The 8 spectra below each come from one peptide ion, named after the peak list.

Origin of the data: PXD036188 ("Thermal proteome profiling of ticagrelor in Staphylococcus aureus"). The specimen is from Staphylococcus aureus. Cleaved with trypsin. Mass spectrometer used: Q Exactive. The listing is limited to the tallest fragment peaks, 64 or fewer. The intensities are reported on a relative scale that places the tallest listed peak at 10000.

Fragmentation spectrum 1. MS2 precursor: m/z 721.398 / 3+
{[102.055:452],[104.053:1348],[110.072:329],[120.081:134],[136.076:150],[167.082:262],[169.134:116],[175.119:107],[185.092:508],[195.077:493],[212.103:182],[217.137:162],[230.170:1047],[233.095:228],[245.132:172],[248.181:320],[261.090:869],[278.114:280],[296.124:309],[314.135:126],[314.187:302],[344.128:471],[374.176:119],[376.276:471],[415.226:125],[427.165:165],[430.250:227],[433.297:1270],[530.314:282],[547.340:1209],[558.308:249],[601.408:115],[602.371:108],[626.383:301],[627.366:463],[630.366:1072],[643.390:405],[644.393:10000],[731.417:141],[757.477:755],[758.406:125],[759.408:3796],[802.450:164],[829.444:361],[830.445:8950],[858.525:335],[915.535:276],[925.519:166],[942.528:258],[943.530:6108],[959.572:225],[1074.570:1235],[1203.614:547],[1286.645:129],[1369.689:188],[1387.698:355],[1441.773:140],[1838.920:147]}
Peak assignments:
102.055	immonium E
104.053	immonium M
212.103	PN internal
217.137	LM-CO internal
230.170	tag ion
233.095	ME-CO internal
245.132	LM internal
261.090	ME internal
314.187	y4-NH3++
374.176	LME internal
376.276	y1+
430.250	b2+
433.297	y2+
530.314	y3-NH3+
547.340	y3+
602.371	a4+
626.383	y4-H2O+
627.366	y4-NH3+
630.366	b4+
644.393	y4+
731.417	a5+
757.477	y5+
758.406	y12-NH3++
759.408	b5+
802.450	a6+
830.445	b6+
858.525	y6+
915.535	a7+
925.519	b7-H2O+
943.530	b7+
959.572	y7+
1074.570	b8+
1203.614	b9+
1286.645	b10-H2O+
1387.698	b11-H2O+
Best match: [+229.1629]-AETVEALMETTLPNGK[+229.1629] (99%)

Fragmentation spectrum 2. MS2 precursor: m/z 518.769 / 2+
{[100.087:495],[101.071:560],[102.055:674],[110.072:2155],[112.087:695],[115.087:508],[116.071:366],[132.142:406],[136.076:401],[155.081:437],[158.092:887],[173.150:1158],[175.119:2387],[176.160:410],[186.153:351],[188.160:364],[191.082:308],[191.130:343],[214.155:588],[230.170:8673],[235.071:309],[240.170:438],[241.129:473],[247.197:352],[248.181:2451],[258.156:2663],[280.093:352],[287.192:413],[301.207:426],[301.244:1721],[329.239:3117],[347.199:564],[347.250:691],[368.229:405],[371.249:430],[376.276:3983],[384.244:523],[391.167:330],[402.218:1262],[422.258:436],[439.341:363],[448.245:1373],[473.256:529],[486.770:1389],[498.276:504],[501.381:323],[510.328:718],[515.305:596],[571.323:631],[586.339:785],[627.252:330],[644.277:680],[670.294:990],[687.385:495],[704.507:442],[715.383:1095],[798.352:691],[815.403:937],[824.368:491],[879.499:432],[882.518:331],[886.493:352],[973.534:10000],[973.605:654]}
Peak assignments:
102.055	immonium E
112.087	immonium R-NH3
158.092	y1-NH3+
175.119	y1+
230.170	tag ion
258.156	y2-CH4SO+
287.192	b1+
402.218	b2+
486.770	prec-CH4SO++
515.305	b3+
571.323	y5-CH4SO+
586.339	b4+
687.385	a5+
715.383	b5+
Best match: [+229.1629]-GDIAEM[+15.9949]R (90%)

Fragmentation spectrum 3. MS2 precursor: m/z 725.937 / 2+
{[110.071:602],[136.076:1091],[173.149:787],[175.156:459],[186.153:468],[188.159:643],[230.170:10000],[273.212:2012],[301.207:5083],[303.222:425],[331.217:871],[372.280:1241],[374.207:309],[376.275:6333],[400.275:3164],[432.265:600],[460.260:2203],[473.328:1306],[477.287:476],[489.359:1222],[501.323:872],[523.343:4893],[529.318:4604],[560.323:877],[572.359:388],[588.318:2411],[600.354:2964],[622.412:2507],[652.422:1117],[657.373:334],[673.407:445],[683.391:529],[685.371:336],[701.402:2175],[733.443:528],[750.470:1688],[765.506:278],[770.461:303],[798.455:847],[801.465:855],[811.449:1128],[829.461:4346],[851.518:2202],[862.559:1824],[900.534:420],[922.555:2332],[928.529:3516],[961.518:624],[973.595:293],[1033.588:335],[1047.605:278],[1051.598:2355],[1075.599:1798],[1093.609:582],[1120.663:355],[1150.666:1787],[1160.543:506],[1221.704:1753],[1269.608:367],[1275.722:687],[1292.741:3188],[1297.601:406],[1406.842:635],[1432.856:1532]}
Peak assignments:
230.170	tag ion
273.212	a1+
301.207	b1+
372.280	a2+
376.275	y1+
400.275	b2+
501.323	a3+
523.343	y2+
529.318	b3+
572.359	a4+
600.354	b4+
622.412	y3+
673.407	a5+
683.391	b5-H2O+
701.402	b5+
733.443	y4-NH3+
750.470	y4+
801.465	a6+
811.449	b6-H2O+
829.461	b6+
851.518	y5+
900.534	a7+
922.555	y6+
928.529	b7+
1033.588	y7-H2O+
1047.605	a8+
1051.598	y7+
1075.599	b8+
1150.666	y8+
Best match: [+229.1629]-AVEATQVFK[+229.1629] (99%)

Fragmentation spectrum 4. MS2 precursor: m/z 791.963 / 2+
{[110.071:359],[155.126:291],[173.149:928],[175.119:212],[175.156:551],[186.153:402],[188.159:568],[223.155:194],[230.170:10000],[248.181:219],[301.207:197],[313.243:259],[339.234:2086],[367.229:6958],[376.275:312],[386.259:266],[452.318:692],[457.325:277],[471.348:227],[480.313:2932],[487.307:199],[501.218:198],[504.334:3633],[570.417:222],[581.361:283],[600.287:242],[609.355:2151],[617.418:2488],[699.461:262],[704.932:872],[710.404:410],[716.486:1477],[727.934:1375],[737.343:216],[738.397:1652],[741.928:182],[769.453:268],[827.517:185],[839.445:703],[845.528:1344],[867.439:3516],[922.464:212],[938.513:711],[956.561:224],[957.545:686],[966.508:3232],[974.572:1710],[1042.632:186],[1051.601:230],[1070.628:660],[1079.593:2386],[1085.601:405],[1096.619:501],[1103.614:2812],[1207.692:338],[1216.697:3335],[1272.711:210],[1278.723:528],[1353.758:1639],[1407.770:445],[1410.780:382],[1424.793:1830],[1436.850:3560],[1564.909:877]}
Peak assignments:
110.071	immonium H
230.170	tag ion
339.234	a1+
367.229	b1+
452.318	a2+
471.348	IK[+229.1629] internal
480.313	b2+
487.307	y2-NH3+
501.218	IEEE internal
504.334	y2+
570.417	VIK[+229.1629] internal
581.361	a3+
609.355	b3+
617.418	y3+
699.461	y4-NH3+
710.404	a4+
716.486	y4+
738.397	b4+
827.517	y5-H2O+
839.445	a5+
845.528	y5+
867.439	b5+
938.513	a6+
956.561	y6-H2O+
957.545	y6-NH3+
966.508	b6+
974.572	y6+
1051.601	a7+
1079.593	b7+
1085.601	y7-H2O+
1103.614	y7+
1216.697	y8+
1436.850	b8+
Best match: [+229.1629]-HIEEEVIK[+229.1629]Q (99%)

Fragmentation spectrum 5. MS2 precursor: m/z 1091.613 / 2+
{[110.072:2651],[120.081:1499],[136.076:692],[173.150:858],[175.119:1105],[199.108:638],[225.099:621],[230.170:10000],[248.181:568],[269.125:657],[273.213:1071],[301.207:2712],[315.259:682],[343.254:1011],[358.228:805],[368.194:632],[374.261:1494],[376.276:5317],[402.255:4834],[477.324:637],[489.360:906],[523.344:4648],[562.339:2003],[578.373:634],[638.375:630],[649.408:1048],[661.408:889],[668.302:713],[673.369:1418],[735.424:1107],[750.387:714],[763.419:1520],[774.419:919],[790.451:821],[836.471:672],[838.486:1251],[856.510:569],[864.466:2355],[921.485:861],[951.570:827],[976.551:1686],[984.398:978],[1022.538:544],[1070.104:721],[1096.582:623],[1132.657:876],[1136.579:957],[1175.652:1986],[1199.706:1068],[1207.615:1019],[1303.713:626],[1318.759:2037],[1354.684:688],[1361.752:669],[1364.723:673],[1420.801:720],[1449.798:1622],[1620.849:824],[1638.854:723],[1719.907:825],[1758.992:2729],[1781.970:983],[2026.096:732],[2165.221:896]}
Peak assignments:
120.081	immonium F
136.076	immonium Y
230.170	tag ion
269.125	PGN internal
273.213	a1+
301.207	b1+
368.194	PGNV internal
374.261	a2+
376.276	y1+
402.255	b2+
523.344	y2+
638.375	y3+
735.424	a5+
763.419	b5+
836.471	a6+
838.486	y5+
864.466	b6+
951.570	y6+
1318.759	y10+
Best match: [+229.1629]-ATPTYTPGNVILSDFK[+229.1629] (99%)

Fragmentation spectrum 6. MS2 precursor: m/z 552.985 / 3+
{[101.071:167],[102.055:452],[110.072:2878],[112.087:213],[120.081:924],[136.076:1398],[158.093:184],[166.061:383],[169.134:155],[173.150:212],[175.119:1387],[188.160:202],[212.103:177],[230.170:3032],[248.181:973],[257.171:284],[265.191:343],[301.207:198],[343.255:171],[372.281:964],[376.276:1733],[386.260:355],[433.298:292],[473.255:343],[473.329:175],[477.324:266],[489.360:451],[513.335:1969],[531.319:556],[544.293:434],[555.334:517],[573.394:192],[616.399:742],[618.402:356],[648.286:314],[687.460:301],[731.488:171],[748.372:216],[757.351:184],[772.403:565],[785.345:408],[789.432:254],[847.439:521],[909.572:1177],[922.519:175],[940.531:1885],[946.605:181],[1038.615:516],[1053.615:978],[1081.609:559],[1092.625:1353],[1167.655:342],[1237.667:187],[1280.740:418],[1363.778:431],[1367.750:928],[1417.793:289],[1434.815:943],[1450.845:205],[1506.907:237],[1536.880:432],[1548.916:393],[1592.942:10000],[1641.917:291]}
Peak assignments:
102.055	immonium E
112.087	immonium R-NH3
136.076	immonium Y
158.093	y1-NH3+
175.119	y1+
230.170	tag ion
555.334	b3-CH4SO+
616.399	y3-NH3+
748.372	b4+
847.439	b5-CH4SO+
909.572	y5+
1038.615	y6+
1167.655	y7+
1280.740	y8+
Best match: [+229.1629]-M[+15.9949]IEEYITK[+229.1629]R (90%)

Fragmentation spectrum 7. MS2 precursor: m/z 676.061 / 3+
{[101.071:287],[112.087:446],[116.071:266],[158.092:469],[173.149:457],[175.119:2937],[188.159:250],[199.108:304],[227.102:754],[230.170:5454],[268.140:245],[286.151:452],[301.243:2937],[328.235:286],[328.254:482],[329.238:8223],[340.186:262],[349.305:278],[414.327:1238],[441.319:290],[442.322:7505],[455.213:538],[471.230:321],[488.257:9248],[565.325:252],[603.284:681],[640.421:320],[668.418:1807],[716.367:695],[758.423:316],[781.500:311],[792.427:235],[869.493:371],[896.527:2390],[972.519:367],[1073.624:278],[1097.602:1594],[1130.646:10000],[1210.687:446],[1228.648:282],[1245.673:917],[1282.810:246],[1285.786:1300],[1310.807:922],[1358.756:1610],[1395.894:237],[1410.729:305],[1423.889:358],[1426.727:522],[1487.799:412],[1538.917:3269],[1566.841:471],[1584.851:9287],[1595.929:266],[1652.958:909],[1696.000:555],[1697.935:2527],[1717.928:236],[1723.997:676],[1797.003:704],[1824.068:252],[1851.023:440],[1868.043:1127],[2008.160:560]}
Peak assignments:
101.071	immonium Q
112.087	immonium R-NH3
158.092	y1-NH3+
175.119	y1+
199.108	PE-CO internal
227.102	PE internal
230.170	tag ion
286.151	y2-NH3+
301.243	a1+
329.238	b1+
340.186	IPE internal
414.327	a2+
442.322	b2+
455.213	PEID internal
471.230	y5-NH3+
488.257	y5+
603.284	y6+
640.421	a4+
668.418	b4+
716.367	y7+
781.500	b5+
869.493	PEIDGK[+229.1629] internal
896.527	b6+
1073.624	y8+
1130.646	y9+
1228.648	y10-NH3+
1245.673	y10+
1282.810	a8+
1310.807	b8+
1358.756	y11+
1395.894	a9+
1423.889	b9+
1487.799	y12+
1538.917	b10+
1566.841	y13-H2O+
1584.851	y13+
1595.929	b11+
1652.958	b12+
1696.000	a13+
1697.935	y14+
1723.997	b13+
Best match: [+229.1629]-VIPEIDGK[+229.1629]LDGGAQR (99%)

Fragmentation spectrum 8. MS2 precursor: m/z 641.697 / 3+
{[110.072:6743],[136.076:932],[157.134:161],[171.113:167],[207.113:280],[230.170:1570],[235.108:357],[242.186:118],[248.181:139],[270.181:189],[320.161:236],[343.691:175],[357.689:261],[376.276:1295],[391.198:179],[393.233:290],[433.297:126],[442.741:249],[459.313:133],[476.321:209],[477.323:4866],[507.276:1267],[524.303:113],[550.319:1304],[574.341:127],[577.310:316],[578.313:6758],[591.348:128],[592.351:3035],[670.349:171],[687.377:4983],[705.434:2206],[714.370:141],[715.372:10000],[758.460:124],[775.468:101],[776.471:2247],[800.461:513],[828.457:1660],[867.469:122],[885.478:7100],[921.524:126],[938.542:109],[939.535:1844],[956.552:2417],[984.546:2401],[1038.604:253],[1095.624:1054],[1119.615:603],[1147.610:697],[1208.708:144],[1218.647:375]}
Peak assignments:
110.072	immonium H
136.076	immonium Y
171.113	IG internal
207.113	YA-CO internal
230.170	tag ion
235.108	YA internal
270.181	IGV internal
320.161	GVY internal
376.276	y1+
391.198	GVYA internal
393.233	b1+
459.313	y2-H2O+
477.323	y2+
507.276	b2+
550.319	a3+
574.341	y3-H2O+
578.313	b3+
592.351	y3+
687.377	a4+
705.434	y4+
715.372	b4+
758.460	y5-H2O+
776.471	y5+
800.461	a5+
828.457	b5+
867.469	b6-H2O+
885.478	b6+
921.524	y6-H2O+
939.535	y6+
956.552	a7+
984.546	b7+
1038.604	y7+
1095.624	y8+
1119.615	a8+
1147.610	b8+
1208.708	y9+
1218.647	b9+
Best match: [+229.1629]-YNAHIGVYALDTK[+229.1629] (99%)